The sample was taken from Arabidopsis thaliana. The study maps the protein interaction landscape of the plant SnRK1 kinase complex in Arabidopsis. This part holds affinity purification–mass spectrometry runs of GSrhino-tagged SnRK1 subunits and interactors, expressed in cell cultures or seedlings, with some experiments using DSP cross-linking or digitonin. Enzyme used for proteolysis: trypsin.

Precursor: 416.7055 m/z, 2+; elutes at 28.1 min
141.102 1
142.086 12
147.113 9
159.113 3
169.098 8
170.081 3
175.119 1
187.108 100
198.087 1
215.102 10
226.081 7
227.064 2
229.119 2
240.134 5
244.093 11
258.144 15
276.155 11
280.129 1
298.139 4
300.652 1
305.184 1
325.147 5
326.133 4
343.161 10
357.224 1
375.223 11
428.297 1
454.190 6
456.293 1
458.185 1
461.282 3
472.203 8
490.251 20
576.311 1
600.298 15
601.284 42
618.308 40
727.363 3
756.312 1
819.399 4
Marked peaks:
187.108: a(2)
601.284: y(5)-NH3
618.308: y(5)
490.251: y(4)
600.298: y(5)-H2O
258.144: y(2)-H2O
375.223: y(3)
276.155: y(2)
244.093: int. QD
343.161: b(3)
215.102: b(2)
147.113: y(1)
472.203: int. QDVE
325.147: b(3)-H2O
326.133: b(3)-NH3
229.119: int. VE
300.652: y(5)-H2O++
458.185: b(4)
Peptide call: DVQDVEK
Confidence: 0.98
Competing matches: none
Modified residues: none | Chemical formula: C34H57N9O15 | Calculated monoisotopic mass: 831.3974 Da | Precursor error: -1.2 ppm | Explained intensity: 81% | Bonds covered: 5 of 6 | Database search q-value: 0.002 | Precursor neutral mass: 831.396 Da